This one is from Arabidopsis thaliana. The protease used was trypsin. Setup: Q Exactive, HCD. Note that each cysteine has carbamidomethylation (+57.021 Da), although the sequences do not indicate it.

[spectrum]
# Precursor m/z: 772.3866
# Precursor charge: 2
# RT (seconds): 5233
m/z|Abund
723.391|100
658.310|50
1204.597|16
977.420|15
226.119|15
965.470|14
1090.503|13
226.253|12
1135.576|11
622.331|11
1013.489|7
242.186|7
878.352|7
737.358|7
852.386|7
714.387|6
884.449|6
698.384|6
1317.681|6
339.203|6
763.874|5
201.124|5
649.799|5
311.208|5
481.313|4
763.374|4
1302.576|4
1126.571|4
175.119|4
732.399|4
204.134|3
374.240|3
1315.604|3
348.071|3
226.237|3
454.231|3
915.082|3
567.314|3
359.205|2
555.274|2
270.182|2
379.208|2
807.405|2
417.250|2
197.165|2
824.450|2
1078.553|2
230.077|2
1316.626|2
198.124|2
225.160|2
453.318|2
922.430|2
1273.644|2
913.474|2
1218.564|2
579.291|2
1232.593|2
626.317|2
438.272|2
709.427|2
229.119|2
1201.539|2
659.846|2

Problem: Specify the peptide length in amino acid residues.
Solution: The peptide has 14 residues.

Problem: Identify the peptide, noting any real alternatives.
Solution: KIS[Phospho]GILDDGSVGFR [90%]

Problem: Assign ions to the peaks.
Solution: 723.391 [precursor-H3PO4++]; 1204.597 [y_12-H3PO4]; 965.470 [y_9]; 1135.576 [y_11]; 622.331 [y_6]; 242.186 [b_2]; 737.358 [y_7]; 852.386 [y_8]; 1317.681 [y_13-H3PO4]; 763.874 [precursor-NH3++]; 201.124 [int(LD-CO)]; 311.208 [b_3-H3PO4]; 481.313 [b_5-H3PO4]; 763.374 [precursor-H2O++]; 1302.576 [y_12]; 175.119 [y_1]; 379.208 [y_3]; 807.405 [b_7]; 824.450 [b_8-H3PO4]; 1078.553 [y_10]; 225.160 [b_2-NH3]; 922.430 [b_8]; 579.291 [b_5]; 709.427 [b_7-H3PO4]; 229.119 [int(LD)]

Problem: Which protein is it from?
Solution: Chloride channel protein CLC-c (CLC-C, Q96282), residues 25 to 38 (other genes whose proteins hold it: 3).

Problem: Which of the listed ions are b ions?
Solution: b2, b5, b7 and b8.